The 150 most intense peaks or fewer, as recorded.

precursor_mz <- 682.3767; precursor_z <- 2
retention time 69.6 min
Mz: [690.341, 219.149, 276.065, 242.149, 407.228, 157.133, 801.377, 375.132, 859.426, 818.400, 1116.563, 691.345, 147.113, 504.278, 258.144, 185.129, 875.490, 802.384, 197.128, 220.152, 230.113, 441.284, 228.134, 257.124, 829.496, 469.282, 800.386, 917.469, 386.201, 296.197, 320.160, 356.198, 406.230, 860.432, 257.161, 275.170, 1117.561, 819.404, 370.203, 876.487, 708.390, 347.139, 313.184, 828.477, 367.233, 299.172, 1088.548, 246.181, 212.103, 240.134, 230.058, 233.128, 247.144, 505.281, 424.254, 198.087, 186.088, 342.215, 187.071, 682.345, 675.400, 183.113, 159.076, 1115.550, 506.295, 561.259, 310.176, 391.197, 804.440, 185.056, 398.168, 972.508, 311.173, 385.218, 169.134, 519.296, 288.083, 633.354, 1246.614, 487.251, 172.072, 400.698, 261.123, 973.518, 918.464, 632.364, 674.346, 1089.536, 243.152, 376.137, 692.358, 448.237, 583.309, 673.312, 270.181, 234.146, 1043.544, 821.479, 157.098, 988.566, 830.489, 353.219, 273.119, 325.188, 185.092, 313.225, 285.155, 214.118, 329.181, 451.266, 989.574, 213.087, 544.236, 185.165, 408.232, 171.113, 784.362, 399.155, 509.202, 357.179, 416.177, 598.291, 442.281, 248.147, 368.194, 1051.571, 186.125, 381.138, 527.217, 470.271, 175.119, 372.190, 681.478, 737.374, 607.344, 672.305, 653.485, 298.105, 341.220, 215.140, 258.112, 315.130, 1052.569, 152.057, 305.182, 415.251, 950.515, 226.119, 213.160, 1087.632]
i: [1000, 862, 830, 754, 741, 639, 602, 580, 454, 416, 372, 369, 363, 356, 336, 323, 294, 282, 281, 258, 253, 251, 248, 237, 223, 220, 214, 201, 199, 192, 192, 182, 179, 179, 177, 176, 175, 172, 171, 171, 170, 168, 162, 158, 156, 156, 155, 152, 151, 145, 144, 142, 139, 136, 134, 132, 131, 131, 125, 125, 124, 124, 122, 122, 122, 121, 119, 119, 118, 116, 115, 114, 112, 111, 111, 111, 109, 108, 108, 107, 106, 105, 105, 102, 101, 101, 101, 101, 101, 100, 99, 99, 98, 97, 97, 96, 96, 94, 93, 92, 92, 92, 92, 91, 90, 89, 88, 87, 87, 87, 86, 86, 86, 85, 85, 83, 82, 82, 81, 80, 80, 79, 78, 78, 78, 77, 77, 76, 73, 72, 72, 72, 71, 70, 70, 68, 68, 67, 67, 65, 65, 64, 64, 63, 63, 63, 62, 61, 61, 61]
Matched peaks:
y1	147.113
y2	310.176
y3	407.228
y4	506.295
y5	607.344
y6	708.390
y7	821.479
y8	950.515
y9	1051.571
b2	185.129
b3	313.184
y7-NH3	804.440
a2	157.133
y3 M+1	408.232
y9 M+1	1052.569
Candidates, best first: {"AIQTELTTVPYK": "85%", "anything else": "15%"}
PTMs: none
Formula: C62H102N14O20
Precursor mass error: -0.5 ppm
Backbone bonds with an ion: 10 of 11
Organism: Cupriavidus metallidurans

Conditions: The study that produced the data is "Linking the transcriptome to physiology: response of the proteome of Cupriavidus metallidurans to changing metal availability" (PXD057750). The sample was sourced from Cupriavidus metallidurans CH34. Experimental condition: medium: Tris-buffered mineral salt medium with sodium gluconate. Digestion enzyme: trypsin. Instrument: Orbitrap Exploris 480, HCD.